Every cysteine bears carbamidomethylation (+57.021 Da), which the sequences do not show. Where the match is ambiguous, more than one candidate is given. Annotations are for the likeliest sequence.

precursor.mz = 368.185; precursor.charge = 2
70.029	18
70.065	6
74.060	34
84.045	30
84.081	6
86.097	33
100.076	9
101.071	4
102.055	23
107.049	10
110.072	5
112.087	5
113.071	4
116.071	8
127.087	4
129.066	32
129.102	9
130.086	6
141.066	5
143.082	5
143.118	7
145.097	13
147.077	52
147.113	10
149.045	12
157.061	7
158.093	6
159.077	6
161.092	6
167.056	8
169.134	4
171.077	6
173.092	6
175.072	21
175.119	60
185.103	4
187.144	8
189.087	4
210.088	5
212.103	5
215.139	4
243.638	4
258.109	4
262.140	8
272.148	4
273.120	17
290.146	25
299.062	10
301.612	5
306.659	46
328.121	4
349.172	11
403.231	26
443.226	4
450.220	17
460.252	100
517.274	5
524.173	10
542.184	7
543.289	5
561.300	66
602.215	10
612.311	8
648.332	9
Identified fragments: {"175.119": "y1 +R", "290.146": "y2 +D", "403.231": "y3 +I", "460.252": "y4 +G", "561.300": "y5 +T", "648.332": "y6 +S", "175.072": "b2 +SS", "158.093": "y1-NH3", "273.120": "y2-NH3", "443.226": "y4-NH3", "543.289": "y5-H2O", "272.148": "y5-H2O++", "157.061": "b2-H2O", "258.109": "b3-H2O", "147.077": "a2", "141.066": "int(TG-H2O)", "159.077": "int(TG)", "161.092": "int(ST-CO)", "171.077": "int(ST-H2O)", "189.087": "int(ST)", "74.060": "immonium T", "86.097": "immonium L/I", "112.087": "immonium R-NH3"}
Ranked matches: {"SSTGIDR": 0.99}
Modifications: none
Explained intensity: 55%
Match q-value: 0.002
Protein: Dehydrogenase/reductase SDR family member 2, mitochondrial (DHRS2, Q13268)
Taxon: Homo sapiens
Neutral mass: 734.355 Da
Termini: one end was not made by the enzyme

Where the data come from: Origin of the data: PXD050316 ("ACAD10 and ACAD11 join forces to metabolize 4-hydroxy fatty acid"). Derived from Homo sapiens. The study examines how ACAD10 and ACAD11 metabolize 4-hydroxy fatty acids and how ACAD10 is internally cleaved during maturation. This dataset contains proteomic analysis of HA-tagged ACAD10 pulled down from HepG2 cells, used to map the internal cleavage site of ACAD10 by searching with trypsin or GluC (semi-specific) digestion settings. Sample details: material: cell lysate affinity pull-down; extract: anti-HA pull-down. Proteolysis was carried out with trypsin. Fragmentation was carried out by HCD, with Orbitrap Fusion Lumos as the instrument.